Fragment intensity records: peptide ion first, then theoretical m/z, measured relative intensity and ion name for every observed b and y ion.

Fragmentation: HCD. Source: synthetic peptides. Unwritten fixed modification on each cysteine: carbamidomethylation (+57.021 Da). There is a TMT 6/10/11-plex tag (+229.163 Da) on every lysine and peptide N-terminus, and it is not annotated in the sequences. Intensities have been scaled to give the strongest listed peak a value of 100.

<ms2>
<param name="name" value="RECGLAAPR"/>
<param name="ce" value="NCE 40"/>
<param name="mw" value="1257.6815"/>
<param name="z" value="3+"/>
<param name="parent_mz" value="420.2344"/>
<mass>175.119 193.639 272.172 292.679 343.209 366.687 386.271 414.246 423.229 458.747 494.266 515.314 527.330 584.352 732.366 744.382 845.450 873.425 916.487</mass>
<intensity>100.0 6.0 25.0 6.0 16.0 10.0 6.0 46.0 26.0 25.0 8.0 8.0 7.0 12.0 6.0 10.0 6.0 8.0 6.0</intensity>
<ion>"y1" "b1 2+" "y2" "y6 2+" "y3" "b4 2+" "b1" "y4" "b5 2+" "b6 2+" "b7 2+" "b2" "y5" "y6" "b4" "y7" "b5" "y8" "b6"</ion>
</ms2>

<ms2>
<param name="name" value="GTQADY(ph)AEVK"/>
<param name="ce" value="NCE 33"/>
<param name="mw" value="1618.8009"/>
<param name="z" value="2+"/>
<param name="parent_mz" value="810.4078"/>
<mass>287.192 376.276 388.239 475.344 516.298 587.335 604.387 675.424 702.362 918.453 945.392 1016.429 1033.480 1104.518 1145.471 1244.540</mass>
<intensity>21.0 100.0 37.0 53.0 48.0 23.0 15.0 16.0 78.0 43.0 11.0 13.0 17.0 26.0 28.0 20.0</intensity>
<ion>"b1" "y1" "b2" "y2" "b3" "b4" "y3" "y4" "b5" "y5" "b6" "b7" "y6" "y7" "b8" "b9"</ion>
</ms2>

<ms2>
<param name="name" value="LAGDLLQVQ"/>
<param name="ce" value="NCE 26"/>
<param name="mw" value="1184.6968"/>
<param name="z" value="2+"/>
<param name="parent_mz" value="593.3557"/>
<mass>147.076 246.145 374.203 414.291 586.340 699.424 812.508 940.567 1039.635</mass>
<intensity>33.0 37.0 4.0 1.0 14.0 66.0 53.0 100.0 40.0</intensity>
<ion>"y1" "y2" "y3" "b2" "b4" "b5" "b6" "b7" "b8"</ion>
</ms2>

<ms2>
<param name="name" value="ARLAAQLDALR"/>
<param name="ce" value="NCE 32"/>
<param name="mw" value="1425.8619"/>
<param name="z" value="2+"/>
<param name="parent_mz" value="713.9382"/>
<mass>175.119 288.203 301.207 359.240 457.308 474.267 534.822 563.838 570.340 587.351 626.882 786.447 840.525 857.484 953.609 970.568 1068.636 1139.673 1252.757</mass>
<intensity>46.0 4.0 2.0 100.0 10.0 2.0 26.0 2.0 14.0 2.0 16.0 2.0 2.0 6.0 4.0 16.0 94.0 8.0 26.0</intensity>
<ion>"y1" "y2" "b1" "y3" "b2" "y4" "b8 2+" "y10 2+" "b9 2+" "y5" "b10 2+" "y7" "b6" "y8" "b7" "y9" "b8" "b9" "b10"</ion>
</ms2>

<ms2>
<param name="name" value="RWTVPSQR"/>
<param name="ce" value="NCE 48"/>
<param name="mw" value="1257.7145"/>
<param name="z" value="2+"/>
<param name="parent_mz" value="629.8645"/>
<mass>175.119 244.135 303.178 386.271 386.737 390.210 487.262 572.351 586.331 673.398 687.378 772.467 873.458</mass>
<intensity>100.0 2.0 6.0 32.0 2.0 5.0 25.0 7.0 9.0 12.0 7.0 3.0 6.0</intensity>
<ion>"y1" "y4 2+" "y2" "b1" "b4 2+" "y3" "y4" "b2" "y5" "b3" "y6" "b4" "y7"</ion>
</ms2>

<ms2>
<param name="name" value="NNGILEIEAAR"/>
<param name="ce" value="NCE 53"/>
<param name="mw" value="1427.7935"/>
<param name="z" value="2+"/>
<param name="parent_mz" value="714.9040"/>
<mass>175.119 246.156 317.193 344.213 446.236 458.256 515.278 559.320 628.362 741.446 801.446 870.488</mass>
<intensity>100.0 12.0 34.0 42.0 8.0 39.0 96.0 13.0 69.0 34.0 5.0 20.0</intensity>
<ion>"y1" "y2" "y3" "b1" "y4" "b2" "b3" "y5" "b4" "b5" "y7" "b6"</ion>
</ms2>

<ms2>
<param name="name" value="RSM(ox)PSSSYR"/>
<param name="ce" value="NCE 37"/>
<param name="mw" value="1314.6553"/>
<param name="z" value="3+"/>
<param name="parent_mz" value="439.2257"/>
<mass>175.119 193.639 237.155 256.627 310.673 338.182 348.669 386.271 425.214 446.231 473.303 489.747 512.246 599.278 696.331</mass>
<intensity>68.0 22.0 18.0 3.0 6.0 14.0 15.0 7.0 30.0 6.0 7.0 14.0 80.0 93.0 100.0</intensity>
<ion>"y1" "b1 2+" "b2 2+" "y4 2+" "b3 2+" "y2" "y6 2+" "b1" "y3" "b6 2+" "b2" "b7 2+" "y4" "y5" "y6"</ion>
</ms2>

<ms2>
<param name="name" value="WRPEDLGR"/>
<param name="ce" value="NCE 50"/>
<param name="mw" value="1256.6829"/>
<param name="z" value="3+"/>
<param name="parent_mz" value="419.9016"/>
<mass>175.119 232.140 286.679 335.205 343.677 345.224 399.727 416.250 457.240 460.251 589.294 686.347</mass>
<intensity>100.0 30.0 6.0 1.0 1.0 97.0 11.0 31.0 6.0 20.0 12.0 24.0</intensity>
<ion>"y1" "y2" "b2 2+" "b3 2+" "y6 2+" "y3" "b4 2+" "b1" "b5 2+" "y4" "y5" "y6"</ion>
</ms2>

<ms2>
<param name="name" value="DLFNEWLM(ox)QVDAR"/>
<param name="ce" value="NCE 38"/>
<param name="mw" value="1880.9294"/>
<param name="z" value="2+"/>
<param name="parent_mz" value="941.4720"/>
<mass>175.119 246.156 345.197 361.183 424.718 458.281 460.251 517.758 588.310 605.350 719.393 848.435 1034.514 1147.599</mass>
<intensity>16.0 100.0 41.0 5.0 1.0 19.0 2.0 2.0 4.0 13.0 11.0 24.0 12.0 7.0</intensity>
<ion>"y1" "y2" "b1" "y3" "y7 2+" "b2" "y4" "y8 2+" "y5" "b3" "b4" "b5" "b6" "b7"</ion>
</ms2>

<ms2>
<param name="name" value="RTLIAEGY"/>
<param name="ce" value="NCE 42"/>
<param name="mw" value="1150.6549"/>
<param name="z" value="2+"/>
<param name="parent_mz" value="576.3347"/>
<mass>182.081 239.103 357.247 386.271 392.766 457.287 485.798 487.319 600.403 713.487 784.524 913.567 970.588</mass>
<intensity>100.0 53.0 35.0 16.0 28.0 33.0 15.0 7.0 48.0 41.0 25.0 18.0 7.0</intensity>
<ion>"y1" "y2" "b4 2+" "b1" "b5 2+" "b6 2+" "b7 2+" "b2" "b3" "b4" "b5" "b6" "b7"</ion>
</ms2>